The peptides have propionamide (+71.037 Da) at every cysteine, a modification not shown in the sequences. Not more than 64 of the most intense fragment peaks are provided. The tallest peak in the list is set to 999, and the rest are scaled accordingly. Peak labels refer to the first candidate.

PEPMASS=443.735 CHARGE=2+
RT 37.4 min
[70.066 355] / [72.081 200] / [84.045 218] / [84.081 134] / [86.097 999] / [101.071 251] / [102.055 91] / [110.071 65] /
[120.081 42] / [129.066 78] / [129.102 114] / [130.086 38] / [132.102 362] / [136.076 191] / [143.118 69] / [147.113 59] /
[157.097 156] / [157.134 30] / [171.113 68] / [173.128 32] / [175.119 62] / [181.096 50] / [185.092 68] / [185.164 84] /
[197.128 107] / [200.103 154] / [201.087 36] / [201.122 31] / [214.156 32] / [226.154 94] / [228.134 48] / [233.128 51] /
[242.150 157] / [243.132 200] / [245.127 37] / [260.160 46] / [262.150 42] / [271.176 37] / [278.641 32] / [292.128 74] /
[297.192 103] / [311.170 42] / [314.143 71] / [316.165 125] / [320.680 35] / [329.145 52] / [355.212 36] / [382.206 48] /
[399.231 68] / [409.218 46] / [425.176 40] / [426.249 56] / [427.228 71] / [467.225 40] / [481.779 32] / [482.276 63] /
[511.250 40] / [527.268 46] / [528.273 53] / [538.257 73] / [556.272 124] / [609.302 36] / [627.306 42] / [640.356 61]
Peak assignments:
| m/z | ion |
|---|---|
| 84.045 | E-H2O immonium |
| 86.097 | L/I immonium |
| 101.071 | Q immonium |
| 102.055 | E immonium |
| 132.102 | y1 |
| 143.118 | a2 |
| 171.113 | b2 |
| 200.103 | internal AGA |
| 228.134 | b3 |
| 242.150 | y2-H2O |
| 243.132 | y2-NH3 |
| 260.160 | y2 |
| 329.145 | internal EAQ |
| 399.231 | a6 |
| 409.218 | b6-H2O |
| 427.228 | b6 |
| 528.273 | a7 |
| 538.257 | b7-H2O |
| 556.272 | b7 |
| 609.302 | b8-H2O |
| 627.306 | b8 |
Best candidate: LGGAGAEAQL
ID confidence: near certain, 99%
Close rivals: none close
Theoretical neutral mass: 885.4556 Da; Cleavages seen: 6 of 9; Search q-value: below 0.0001; Source protein: Cystathionine beta-synthase (CBS, A7MBF8); Position in protein: 562-571

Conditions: Sample source (organism): Bos taurus. The sample: strain: German Holstein; material: kidney cortex and medulla; medium: total mixed ration, 15% crude protein. Proteins were subjected to digestion with trypsin. Source instrument: Q Exactive HF.